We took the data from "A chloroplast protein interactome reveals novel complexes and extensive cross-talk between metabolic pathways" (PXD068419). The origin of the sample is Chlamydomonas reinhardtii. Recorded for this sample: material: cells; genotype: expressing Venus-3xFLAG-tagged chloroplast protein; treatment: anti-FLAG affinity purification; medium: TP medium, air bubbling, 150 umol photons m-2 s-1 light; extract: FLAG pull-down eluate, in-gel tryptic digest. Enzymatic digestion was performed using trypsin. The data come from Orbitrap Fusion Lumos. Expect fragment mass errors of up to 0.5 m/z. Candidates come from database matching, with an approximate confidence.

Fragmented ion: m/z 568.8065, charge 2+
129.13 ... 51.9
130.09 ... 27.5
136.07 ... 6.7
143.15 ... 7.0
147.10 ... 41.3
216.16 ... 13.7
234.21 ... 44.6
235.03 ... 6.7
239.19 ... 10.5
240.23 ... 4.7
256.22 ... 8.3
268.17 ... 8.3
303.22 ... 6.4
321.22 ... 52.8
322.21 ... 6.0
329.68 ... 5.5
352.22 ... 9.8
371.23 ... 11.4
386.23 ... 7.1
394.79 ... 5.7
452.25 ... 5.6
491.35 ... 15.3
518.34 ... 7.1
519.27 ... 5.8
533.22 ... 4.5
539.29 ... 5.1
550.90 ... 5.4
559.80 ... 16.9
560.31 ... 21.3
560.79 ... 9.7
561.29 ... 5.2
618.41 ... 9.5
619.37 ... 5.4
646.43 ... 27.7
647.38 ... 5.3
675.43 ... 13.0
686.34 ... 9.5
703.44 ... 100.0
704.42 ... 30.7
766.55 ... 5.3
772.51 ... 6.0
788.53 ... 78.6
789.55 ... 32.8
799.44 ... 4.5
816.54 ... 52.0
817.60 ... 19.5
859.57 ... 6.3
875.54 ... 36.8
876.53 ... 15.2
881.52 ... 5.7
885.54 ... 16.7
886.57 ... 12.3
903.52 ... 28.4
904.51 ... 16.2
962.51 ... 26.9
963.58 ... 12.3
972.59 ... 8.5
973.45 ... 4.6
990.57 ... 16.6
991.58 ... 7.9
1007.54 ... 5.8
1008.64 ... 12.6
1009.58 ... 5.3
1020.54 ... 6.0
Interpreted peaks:
| m/z | ion |
|---|---|
| 147.10 | y1 |
| 234.21 | y2 |
| 321.22 | y3 |
| 491.35 | y5 |
| 766.55 | y7 |
| 881.52 | y8 |
| 256.22 | b2 |
| 371.23 | b3 |
| 518.34 | b4 |
| 646.43 | b5 |
| 703.44 | b6 |
| 352.22 | b6 2+ |
| 816.54 | b7 |
| 903.52 | b8 |
| 990.57 | b9 |
| 129.13 | y1-H2O |
| 216.16 | y2-H2O |
| 303.22 | y3-H2O |
| 1020.54 | y9-NH3 |
| 239.19 | b2-NH3 |
| 686.34 | b6-NH3 |
| 799.44 | b7-NH3 |
| 885.54 | b8-H2O |
| 972.59 | b9-H2O |
| 618.41 | a5 |
| 675.43 | a6 |
| 559.80 | parent-H2O 2+ |
| 647.38 | b5 13C |
| 704.42 | b6 13C |
| 817.60 | b7 13C |
| 904.51 | b8 13C |
| 991.58 | b9 13C |
Suggested sequence: VRDFQGISSK
Certainty: 99%
Modified residues: none; Precursor mass error: -0.1 ppm; Matched intensity: 62%; Bond coverage: 8 of 9; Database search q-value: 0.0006; Protein match: Large ribosomal subunit protein uL5c (rpl5, Q8HTL1); Taxon: Chlamydomonas reinhardtii; Precursor neutral mass: 1135.598 Da